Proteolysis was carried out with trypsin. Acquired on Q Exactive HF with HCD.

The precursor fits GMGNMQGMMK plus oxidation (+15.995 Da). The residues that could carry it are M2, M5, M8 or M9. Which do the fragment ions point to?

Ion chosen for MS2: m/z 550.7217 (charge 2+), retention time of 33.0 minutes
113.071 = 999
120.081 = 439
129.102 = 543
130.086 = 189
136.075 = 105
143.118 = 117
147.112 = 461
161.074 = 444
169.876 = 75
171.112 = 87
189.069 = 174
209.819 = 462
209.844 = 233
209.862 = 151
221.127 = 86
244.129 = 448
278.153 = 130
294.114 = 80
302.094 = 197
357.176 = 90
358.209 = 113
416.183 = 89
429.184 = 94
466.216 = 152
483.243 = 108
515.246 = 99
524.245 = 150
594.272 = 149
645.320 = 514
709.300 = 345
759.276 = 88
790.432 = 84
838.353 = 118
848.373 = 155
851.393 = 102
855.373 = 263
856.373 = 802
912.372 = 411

When tested against b2 at 189.069 and y8 at 912.372, the placement at M5 holds and the placement at M2 does not. Checked against y4 at 466.216 and y5 at 594.272: M5 fits, no fit for M8. The fragment evidence, y2 at 278.153, y4 at 466.216 and y5 at 594.272, agrees with M5 but not with M9. It sits on M5: GMGNM(ox)QGMMK.

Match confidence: confident
Fragment ions: 129.10 -> y1-H2O | 130.09 -> y1-NH3 | 147.11 -> y1 | 161.07 -> a2 | 189.07 -> b2 | 278.15 -> y2 | 466.22 -> y4 | 594.27 -> y5 | 848.37 -> y8-CH4SO | 912.37 -> y8